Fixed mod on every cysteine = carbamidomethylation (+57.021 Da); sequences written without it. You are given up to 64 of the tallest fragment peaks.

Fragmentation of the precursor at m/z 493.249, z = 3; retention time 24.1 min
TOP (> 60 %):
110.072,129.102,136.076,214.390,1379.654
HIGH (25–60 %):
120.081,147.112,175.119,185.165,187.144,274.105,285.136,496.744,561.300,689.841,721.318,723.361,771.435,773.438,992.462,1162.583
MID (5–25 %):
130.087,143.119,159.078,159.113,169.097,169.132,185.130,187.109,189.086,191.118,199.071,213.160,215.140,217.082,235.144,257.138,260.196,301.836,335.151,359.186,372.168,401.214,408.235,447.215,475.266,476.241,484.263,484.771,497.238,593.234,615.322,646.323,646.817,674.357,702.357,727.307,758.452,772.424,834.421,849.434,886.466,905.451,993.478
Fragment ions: y1 = 175.119 | y2 = 335.151 | y4 = 593.234 | y5 = 721.318 | y6 = 834.421 | y7 = 905.451 | y8++ = 496.744 | y10 = 1162.583 | y11++ = 646.323 | y12++ = 689.841 | b2 = 187.109 | b2-H2O = 169.097 | a2 = 159.113 | int(SEG) = 274.105
Rank 1: VSEGLSALKEECR
Posterior probability: 99%
Modified residues: only the fixed ones; Molecular formula: C60H104N18O23S; Monoisotopic mass: 1476.7242 Da; Cleavages seen: 10 of 12; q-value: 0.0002; Protein's organism: Bos taurus; Neutral mass: 1476.725 Da; Order taken from the database: G4-L5

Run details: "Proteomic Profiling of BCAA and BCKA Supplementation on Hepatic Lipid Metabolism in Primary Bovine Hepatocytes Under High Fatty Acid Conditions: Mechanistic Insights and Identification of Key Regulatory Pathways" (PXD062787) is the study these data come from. Species sampled: Bos taurus. Conditions of this sample: material: primary hepatocytes; treatment: BCAA supplementation (33% extra valine, leucine, isoleucine); medium: serum-free medium mimicking early postpartum plasma with 1 mM fatty acids; time: 72 h. enzyme=trypsin. The experiment used Q Exactive as its mass spectrometer.